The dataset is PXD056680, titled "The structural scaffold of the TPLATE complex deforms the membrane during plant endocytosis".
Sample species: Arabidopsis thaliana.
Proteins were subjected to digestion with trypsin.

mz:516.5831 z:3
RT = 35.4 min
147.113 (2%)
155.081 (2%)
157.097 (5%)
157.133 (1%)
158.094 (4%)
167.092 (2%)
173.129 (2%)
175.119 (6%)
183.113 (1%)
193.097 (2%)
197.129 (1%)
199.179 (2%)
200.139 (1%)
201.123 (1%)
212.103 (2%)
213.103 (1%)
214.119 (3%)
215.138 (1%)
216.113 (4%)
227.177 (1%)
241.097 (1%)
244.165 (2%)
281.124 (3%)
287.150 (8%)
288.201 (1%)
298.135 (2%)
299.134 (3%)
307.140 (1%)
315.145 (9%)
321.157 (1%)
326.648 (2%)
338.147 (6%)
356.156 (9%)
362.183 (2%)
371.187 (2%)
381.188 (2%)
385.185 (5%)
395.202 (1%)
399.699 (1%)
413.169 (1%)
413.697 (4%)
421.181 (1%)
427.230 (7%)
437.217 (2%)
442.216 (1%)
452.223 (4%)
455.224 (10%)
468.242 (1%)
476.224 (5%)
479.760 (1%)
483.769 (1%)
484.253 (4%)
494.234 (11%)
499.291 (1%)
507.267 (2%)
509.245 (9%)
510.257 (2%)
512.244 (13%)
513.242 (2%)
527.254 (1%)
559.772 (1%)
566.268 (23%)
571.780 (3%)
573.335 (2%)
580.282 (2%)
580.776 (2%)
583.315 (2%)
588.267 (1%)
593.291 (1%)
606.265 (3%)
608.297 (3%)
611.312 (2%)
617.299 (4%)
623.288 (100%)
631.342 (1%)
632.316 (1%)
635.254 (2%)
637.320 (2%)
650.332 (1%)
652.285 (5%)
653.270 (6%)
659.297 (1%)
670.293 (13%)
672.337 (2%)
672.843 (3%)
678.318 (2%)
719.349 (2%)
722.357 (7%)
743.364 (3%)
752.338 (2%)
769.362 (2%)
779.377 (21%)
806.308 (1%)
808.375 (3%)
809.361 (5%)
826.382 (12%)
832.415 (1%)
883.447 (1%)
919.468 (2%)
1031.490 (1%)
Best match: [Carbamidomethyl]-WAPGGSGVGVGGGGGYR
Estimated probability: 0.75
Precursor neutral mass: 1546.727 Da
Annotation: 623.288: y7, 566.268: y6, 779.377: y9, 670.293: b7, 826.382: b9, 455.224: int(PGGSGV), 509.245: y5, 315.145: b2, 356.156: int(PGGSG), 287.150: a2, 722.357: y8, 175.119: y1, 157.097: int(GV), 652.285: b7-H2O, 216.113: a1, 452.223: y4, 617.299: y15++, 158.094: y1-NH3, 608.297: y15-H2O++, 214.119: int(GVG), 606.265: y7-NH3, 808.375: b9-H2O, 299.134: int(PGGS), 212.103: int(PGG), 155.081: int(PG), 769.362: b8, 395.202: y3, 559.772: y14-H2O++, 321.157: y2-NH3, 468.242: y11++